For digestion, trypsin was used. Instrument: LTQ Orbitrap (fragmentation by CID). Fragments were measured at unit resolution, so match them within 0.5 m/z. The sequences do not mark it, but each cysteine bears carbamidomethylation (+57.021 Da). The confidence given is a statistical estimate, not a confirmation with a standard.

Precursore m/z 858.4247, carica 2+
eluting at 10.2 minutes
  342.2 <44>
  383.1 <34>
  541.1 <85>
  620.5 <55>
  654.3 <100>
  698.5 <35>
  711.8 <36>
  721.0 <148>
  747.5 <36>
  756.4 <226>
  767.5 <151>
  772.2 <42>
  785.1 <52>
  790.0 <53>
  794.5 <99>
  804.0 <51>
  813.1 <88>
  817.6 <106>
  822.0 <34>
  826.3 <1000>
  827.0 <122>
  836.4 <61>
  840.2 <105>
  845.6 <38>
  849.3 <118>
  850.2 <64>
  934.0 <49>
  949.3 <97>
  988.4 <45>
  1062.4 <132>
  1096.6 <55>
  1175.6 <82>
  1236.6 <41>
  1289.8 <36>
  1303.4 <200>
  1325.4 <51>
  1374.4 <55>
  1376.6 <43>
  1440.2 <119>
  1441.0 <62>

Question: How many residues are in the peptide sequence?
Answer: It contains 18 residues.

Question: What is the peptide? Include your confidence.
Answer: M[Oxidation]GHAGAIISGGKGTADEK (prob. 0.99)

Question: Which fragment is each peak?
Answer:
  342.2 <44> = b_3+
  383.1 <34> = ?
  541.1 <85> = b_6+
  620.5 <55> = ?
  654.3 <100> = b_7+
  698.5 <35> = ?
  711.8 <36> = ?
  721.0 <148> = b_16++
  747.5 <36> = y_16-H2O++
  756.4 <226> = y_16++
  767.5 <151> = b_8+
  772.2 <42> = ?
  785.1 <52> = ?
  790.0 <53> = ?
  794.5 <99> = ?
  804.0 <51> = ?
  813.1 <88> = ?
  817.6 <106> = ?
  822.0 <34> = ?
  826.3 <1000> = a_9+
  827.0 <122> = ?
  836.4 <61> = b_9-H2O+
  840.2 <105> = ?
  845.6 <38> = ?
  849.3 <118> = prec-H2O++
  850.2 <64> = ?
  934.0 <49> = ?
  949.3 <97> = y_10+
  988.4 <45> = ?
  1062.4 <132> = y_11+
  1096.6 <55> = b_12+
  1175.6 <82> = y_12+
  1236.6 <41> = b_14-H2O+
  1289.8 <36> = ?
  1303.4 <200> = y_14+
  1325.4 <51> = b_15+
  1374.4 <55> = ?
  1376.6 <43> = ?
  1440.2 <119> = ?
  1441.0 <62> = ?